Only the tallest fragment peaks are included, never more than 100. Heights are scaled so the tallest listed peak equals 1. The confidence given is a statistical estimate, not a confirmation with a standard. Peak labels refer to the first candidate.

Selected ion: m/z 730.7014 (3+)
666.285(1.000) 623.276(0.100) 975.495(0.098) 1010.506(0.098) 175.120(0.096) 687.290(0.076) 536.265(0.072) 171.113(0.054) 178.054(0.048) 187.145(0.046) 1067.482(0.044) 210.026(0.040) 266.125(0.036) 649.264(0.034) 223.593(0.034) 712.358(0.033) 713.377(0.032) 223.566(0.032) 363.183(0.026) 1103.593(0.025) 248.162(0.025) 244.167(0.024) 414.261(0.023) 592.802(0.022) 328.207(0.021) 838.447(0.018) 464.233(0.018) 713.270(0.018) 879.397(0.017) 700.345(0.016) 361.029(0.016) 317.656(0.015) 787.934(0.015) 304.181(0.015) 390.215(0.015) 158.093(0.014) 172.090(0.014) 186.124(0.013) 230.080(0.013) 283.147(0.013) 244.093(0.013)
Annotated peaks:
y(9)+: 975.495
y(20)++: 1010.506
b(7)+: 687.290
b(2)+: 171.113
b(15)++: 713.377
y(10)+: 1103.593
y(17)++: 838.447
y(4)+: 464.233
y(16)++: 787.934
Possible sequences:
1) AVDNDTAGSAGKKPLATESTEK - fairly confident, 90%
Precursor mass error: +0.5 ppm; Backbone bonds with an ion: 8 of 21; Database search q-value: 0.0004; Source protein: Increased sodium tolerance protein 2 (IST2, P38250); Location: 696-717; Order taken from the database: A1-V2, D3-D5, G8-K12, P14-L15, A16-E18, S19-K22

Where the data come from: The study's record names Chlamydomonas reinhardtii and Saccharomyces cerevisiae. Conditions of this sample: material: cell lysate; medium: full medium with 2% glucose; extract: GFP-Trap co-immunoprecipitation, on-bead tryptic digest. The peptides result from digestion with trypsin. Instrument: Q Exactive HF. Charge deconvolution was applied to those fragments whose charge was readable.